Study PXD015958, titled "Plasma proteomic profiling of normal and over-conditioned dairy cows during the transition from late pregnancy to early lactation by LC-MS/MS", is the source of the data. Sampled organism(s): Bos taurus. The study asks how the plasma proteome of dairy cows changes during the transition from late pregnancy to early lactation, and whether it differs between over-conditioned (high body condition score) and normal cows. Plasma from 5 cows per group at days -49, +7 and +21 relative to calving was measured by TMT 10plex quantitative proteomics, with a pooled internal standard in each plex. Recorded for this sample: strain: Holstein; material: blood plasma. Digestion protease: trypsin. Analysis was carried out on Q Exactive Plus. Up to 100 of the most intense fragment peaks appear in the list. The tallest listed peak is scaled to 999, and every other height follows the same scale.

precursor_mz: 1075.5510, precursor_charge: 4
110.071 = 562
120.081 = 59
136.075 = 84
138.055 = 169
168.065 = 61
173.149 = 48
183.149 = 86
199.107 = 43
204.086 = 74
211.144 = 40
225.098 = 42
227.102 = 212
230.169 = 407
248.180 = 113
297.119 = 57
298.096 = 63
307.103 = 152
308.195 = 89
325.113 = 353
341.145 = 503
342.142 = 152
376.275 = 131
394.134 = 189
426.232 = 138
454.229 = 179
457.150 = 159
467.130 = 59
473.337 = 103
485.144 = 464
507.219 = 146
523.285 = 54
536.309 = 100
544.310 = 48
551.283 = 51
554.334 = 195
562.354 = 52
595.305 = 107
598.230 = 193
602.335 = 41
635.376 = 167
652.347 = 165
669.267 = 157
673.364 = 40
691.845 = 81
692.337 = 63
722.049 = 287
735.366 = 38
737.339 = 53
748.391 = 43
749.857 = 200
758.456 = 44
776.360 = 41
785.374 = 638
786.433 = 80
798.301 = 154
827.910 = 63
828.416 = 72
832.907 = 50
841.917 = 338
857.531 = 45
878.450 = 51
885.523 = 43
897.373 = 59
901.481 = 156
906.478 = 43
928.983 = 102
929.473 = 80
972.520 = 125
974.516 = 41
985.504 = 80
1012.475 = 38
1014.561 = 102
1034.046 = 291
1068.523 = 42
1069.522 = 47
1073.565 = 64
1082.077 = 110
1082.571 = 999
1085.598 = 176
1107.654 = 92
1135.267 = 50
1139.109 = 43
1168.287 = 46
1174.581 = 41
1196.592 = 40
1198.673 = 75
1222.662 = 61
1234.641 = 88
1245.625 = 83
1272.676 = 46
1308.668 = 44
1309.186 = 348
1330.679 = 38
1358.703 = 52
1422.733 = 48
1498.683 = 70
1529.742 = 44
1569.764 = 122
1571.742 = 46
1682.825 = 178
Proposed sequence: [+229.1629]-SHC[+57.0215]IAEVEK[+100.0160]DAIPENLPPLTADFAEDK[+229.1629]DVC[+57.0215]K[+229.1629]
Probability: 0.35
Precursor neutral mass: 4298.175 Da
Marked peaks: imm H = 110.071, imm F = 120.081, int(IP-CO) = 183.149, int(PE-CO) = 199.107, int(IP) = 211.144, int(PE) = 227.102, cleaved tag = 230.169, int(HC[+57.0215]) = 298.096, int(LPP) = 308.195, int(PEN) = 341.145, y1 = 376.275, int(IPEN) = 454.229, y2 = 536.309, int(PENLP) = 551.283, y5++ = 554.334, int(PPLTAD) = 595.305, int(EDK[+229.1629]) = 602.335, y3 = 635.376, b9++ = 692.337, y15+++ = 722.049, b10++ = 749.857, b11-H2O++ = 776.360, b11++ = 785.374, b12-H2O++ = 832.907, b12++ = 841.917, y11++ = 878.450, y12++ = 928.983, y13++ = 985.504, y14++ = 1034.046, b16++ = 1068.523, y15-H2O++ = 1073.565, y15++ = 1082.571, y5 = 1107.654, y16++ = 1139.109, y19++ = 1309.186, b10 = 1498.683, b11 = 1569.764, b12 = 1682.825